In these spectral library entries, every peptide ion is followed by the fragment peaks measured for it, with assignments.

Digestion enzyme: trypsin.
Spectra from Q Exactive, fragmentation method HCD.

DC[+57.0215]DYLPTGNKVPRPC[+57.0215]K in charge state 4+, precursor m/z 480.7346
BEGIN PEAKS
- (133.0431 33) (imm C(cam))
- (133.0610 473)
- (136.0759 999) (imm Y)
- (139.0502 43)
- (141.0659 32) (int(TG-H2O))
- (141.1026 24)
- (147.1130 55) (y_1)
- (153.1025 14)
- (159.0766 122) (int(TG))
- (168.0297 13)
- (171.1130 109) (int(PT-CO))
- (173.1289 27)
- (175.1192 90)
- (183.1497 17)
- (185.0558 153)
- (187.1443 13)
- (199.1078 54) (int(PT))
- (201.1235 16)
- (206.0815 13)
- (209.0924 29)
- (210.0877 13)
- (223.1558 30)
- (226.1189 110)
- (230.0598 27)
- (231.0440 14)
- (233.0923 28)
- (233.1649 52)
- (234.0547 30)
- (238.1186 16)
- (242.0119 15)
- (243.1456 38) (int(NK))
- (248.0698 60) (a_2)
- (249.1599 117)
- (251.1028 548) (int(DY-CO))
- (251.1506 16)
- (254.1611 65) (int(PR))
- (258.0910 16) (int(PC[+57.0215]))
- (259.0383 55)
- (261.0874 13)
- (276.0651 220) (b_2)
- (279.0977 199) (int(DY))
- (282.0724 51)
- (283.1401 40)
- (289.1328 14) (y_2-H2O)
- (299.1393 267)
- (300.0828 163)
- (306.1596 16)
- (307.1431 15) (y_2)
- (314.0450 25)
- (327.1347 28)
- (329.1797 33) (y_5++)
- (330.1091 14)
- (356.0555 14)
- (358.1041 35)
- (370.1728 43) (int(PTGN))
- (373.0810 13) (b_3-H2O)
- (376.1137 13)
- (381.2248 31)
- (384.1872 16)
- (391.0920 293) (b_3)
- (394.1727 13)
- (399.2362 37) (int(GNKV))
- (404.1967 38) (y_3)
- (404.2514 16)
- (418.5652 114) (y_11+++)
- (420.2026 49)
- (439.1299 30) (int(C[+57.0215]DY))
- (483.2553 27)
- (498.2675 69) (int(PTGNK))
- (500.2834 35)
- (509.2849 32)
- (510.2674 27)
- (519.2720 52)
- (526.1612 43) (a_4)
- (528.2940 71) (y_9++)
- (529.2568 114)
- (554.1561 36) (b_4)
- (563.2982 40)
- (569.8101 16) (y_10-H2O++)
- (574.8037 45)
- (578.8164 93) (y_10++)
- (579.3202 100) (y_10++ iso1)
- (583.8097 93)
- (597.3360 41) (int(PTGNKV))
- (616.2872 29)
- (618.3403 50) (y_11-H2O++)
- (618.8339 55) (y_11-NH3++)
- (627.3440 256) (y_11++)
- (633.3141 240)
- (640.3228 33) (y_5-NH3)
- (657.3506 488) (y_5)
- (667.2386 15) (b_5)
- (683.8839 16) (y_12++)
- (756.4188 124) (y_6)
- (779.3492 14)
- (791.3961 16)
- (796.3754 86)
- (884.5149 29) (y_7)
- (927.4870 14)
- (1055.5806 42) (y_9)
END PEAKS
How sure: confident, 99%

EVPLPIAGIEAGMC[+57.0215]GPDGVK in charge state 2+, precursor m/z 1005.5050
BEGIN PEAKS
- (138.0551 116)
- (141.1023 36)
- (143.1181 251)
- (147.1129 205) (y_1)
- (155.0816 43)
- (157.1337 48)
- (159.0919 93)
- (167.0817 38)
- (169.0975 52)
- (169.1337 151)
- (171.1130 192)
- (173.0922 42)
- (173.1287 38)
- (175.1191 126)
- (183.1131 102)
- (183.1494 999)
- (186.0876 59)
- (187.0714 47)
- (187.1443 36)
- (191.1179 99)
- (197.1286 69)
- (199.1080 42)
- (200.1396 50)
- (201.1236 228) (a_2)
- (202.0824 51)
- (204.0869 42)
- (211.1081 56) (b_2-H2O)
- (211.1443 502)
- (212.1034 36)
- (213.0873 51)
- (215.1396 54)
- (217.1370 95)
- (218.1503 43)
- (219.1131 64)
- (225.1235 44)
- (226.1183 62)
- (227.1029 75)
- (228.1345 86)
- (229.1186 239) (b_2)
- (231.0974 46)
- (233.1289 67)
- (240.0981 50) (int(EAG-H2O))
- (240.1342 38)
- (242.1499 84) (int(IAG))
- (243.1344 52)
- (244.0933 49)
- (244.1658 60)
- (245.1318 84)
- (253.0937 37)
- (258.1086 54) (int(EAG))
- (258.1446 43)
- (261.1238 96)
- (261.1598 43)
- (270.1082 37) (int(GPD))
- (272.1597 70)
- (282.1815 222) (int(PIA))
- (283.1444 34)
- (285.1356 36)
- (286.1392 51)
- (294.1818 98)
- (300.1555 69) (int(GIE))
- (303.2026 122) (y_3)
- (308.1604 124) (b_3-H2O)
- (308.1969 88) (int(PLP))
- (312.1918 36)
- (316.1690 46)
- (326.1707 147) (b_3)
- (327.2034 36)
- (339.2028 166) (int(PIAG))
- (351.1670 67)
- (355.1618 36)
- (355.1981 39)
- (357.1772 60)
- (358.1073 36)
- (369.1765 63) (int(PDGV))
- (393.2863 42)
- (408.1917 82)
- (421.2816 50) (int(PLPI))
- (424.2912 64)
- (440.2159 78)
- (441.2502 64)
- (444.2823 36)
- (452.2870 56) (int(PIAGI))
- (492.3188 47) (int(PLPIA))
- (515.2834 53) (y_5)
- (572.3043 92) (y_6)
- (581.3308 50) (int(PIAGIE))
- (605.3043 36)
- (701.3665 163)
- (732.3362 64) (y_7)
- (786.3812 115) (y_16++)
- (920.3963 109) (y_9)
- (991.4301 102) (y_10)
- (1061.5255 54)
- (1120.4800 87) (y_11)
- (1245.5850 51)
- (1290.5813 106) (y_13)
- (1361.6198 117) (y_14)
- (1415.6882 36)
- (1571.7555 87) (y_16)
END PEAKS
How sure: confident, 99%

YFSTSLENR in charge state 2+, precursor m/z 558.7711
BEGIN PEAKS
- (84.0450 63) (imm E-H2O)
- (84.0814 157)
- (86.0970 485) (imm L/I)
- (87.0559 15) (imm N)
- (91.0548 29)
- (91.9834 15)
- (101.0714 34)
- (101.1079 13)
- (102.0555 64) (imm E)
- (104.0534 32)
- (110.0716 85)
- (112.0873 20) (imm R-NH3)
- (115.0869 17)
- (116.0710 15)
- (119.0494 27)
- (120.0811 447) (imm F)
- (129.1025 121)
- (130.0654 154)
- (130.0865 63)
- (133.0432 28)
- (136.0758 999) (imm Y)
- (143.0819 14)
- (143.1181 16)
- (147.1129 73)
- (149.0233 26)
- (156.0768 13)
- (157.1336 12)
- (158.0926 22) (y_1-NH3)
- (159.0918 17)
- (169.1337 223)
- (170.0599 21)
- (171.0764 21)
- (171.1494 25)
- (173.0921 24)
- (173.1287 23) (int(SL-CO))
- (175.0868 69)
- (175.1191 90) (y_1)
- (185.0921 15)
- (185.1649 28)
- (197.1286 138)
- (200.1394 13)
- (201.0871 26)
- (201.1239 27) (int(SL))
- (207.1127 21) (int(FS-CO))
- (215.1392 143) (int(LE-CO))
- (226.1182 12)
- (227.1033 11)
- (231.0974 11)
- (235.1080 14) (int(FS))
- (235.1445 16)
- (238.1224 14)
- (240.1345 13)
- (243.1342 73) (int(LE))
- (246.0876 30)
- (249.1232 15)
- (258.1080 15)
- (258.1443 15)
- (258.1562 12)
- (272.1354 27) (y_2-NH3)
- (283.1442 435) (a_2)
- (289.1618 90) (y_2)
- (296.1966 20)
- (298.0825 20)
- (311.1393 65) (b_2)
- (322.1542 13)
- (331.1989 12)
- (342.1772 14)
- (380.1606 14) (b_3-H2O)
- (385.6929 12)
- (406.2185 32)
- (418.2048 19) (y_3)
- (438.2187 90)
- (451.1970 16)
- (516.2415 14)
- (531.2876 14) (y_4)
- (580.2404 24)
- (615.3106 48)
- (618.3204 41) (y_5)
- (679.3084 72)
- (714.3743 15)
- (719.3677 43) (y_6)
- (770.3760 14)
- (778.3756 16)
- (806.4003 129) (y_7)
- (811.4304 43)
- (875.4269 15)
END PEAKS
How sure: confident, 99%

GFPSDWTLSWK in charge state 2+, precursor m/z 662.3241
BEGIN PEAKS
- (91.7040 11)
- (91.9834 49)
- (91.9865 22)
- (93.0453 15)
- (96.7192 11)
- (101.0713 66)
- (101.1077 44) (imm K)
- (102.0554 109)
- (102.4608 11)
- (103.0547 28)
- (104.0533 160)
- (110.0717 276)
- (115.0869 47)
- (116.0708 62)
- (120.0810 999) (imm F)
- (127.0863 15)
- (129.0660 26)
- (129.1024 314) (y_1-H2O)
- (130.0591 10)
- (130.0652 72)
- (130.0865 210) (y_1-NH3)
- (132.0809 20)
- (133.0433 16)
- (136.0709 21)
- (136.0758 280)
- (143.1183 17)
- (145.9209 12)
- (147.1129 308) (y_1)
- (156.0768 27)
- (157.0972 279) (int(PS-CO))
- (159.0918 271) (imm W)
- (159.7921 11)
- (166.0861 14)
- (167.0814 14) (int(PS-H2O))
- (169.1333 48)
- (171.1127 23)
- (173.1287 24) (int(LS-CO))
- (175.1189 45)
- (177.1023 723) (a_2)
- (179.0258 11)
- (183.1129 17) (int(LS-H2O))
- (184.1644 12)
- (185.0363 11)
- (185.0922 170) (int(PS))
- (185.1286 14)
- (187.1083 15)
- (195.0886 13)
- (197.1286 51)
- (199.0715 17)
- (201.1235 92) (int(LS))
- (205.0982 52) (b_2)
- (213.0973 14)
- (217.0824 14)
- (217.1361 13)
- (223.1081 19)
- (226.1551 28)
- (227.1023 12)
- (231.0980 27)
- (240.1340 14)
- (244.1656 215)
- (246.1243 16) (int(SW-CO))
- (251.1510 15)
- (256.1653 18)
- (259.0915 18)
- (274.1179 15) (int(SW))
- (282.1082 28) (int(PSD-H2O))
- (288.1719 13)
- (297.1402 13)
- (297.1551 108)
- (300.1188 155) (int(PSD))
- (333.1919 70) (y_2)
- (355.9553 11)
- (368.1931 48)
- (385.1816 18)
- (390.8927 15)
- (403.1586 17) (int(DWT))
- (420.2241 79) (y_3)
- (421.1630 13)
- (533.3086 23) (y_4)
- (556.1596 14)
- (560.2756 14) (y_9++)
- (600.4943 14)
- (622.7864 13)
- (625.0353 12)
- (637.0197 13)
- (639.0585 11)
- (708.3245 14)
- (733.9790 13)
- (864.1426 13)
- (873.7621 13)
- (935.4564 17) (y_7)
- (960.0179 14)
- (987.4310 16)
- (1022.4905 19) (y_8)
- (1168.9404 14)
- (1276.4044 14)
END PEAKS
How sure: confident, 99%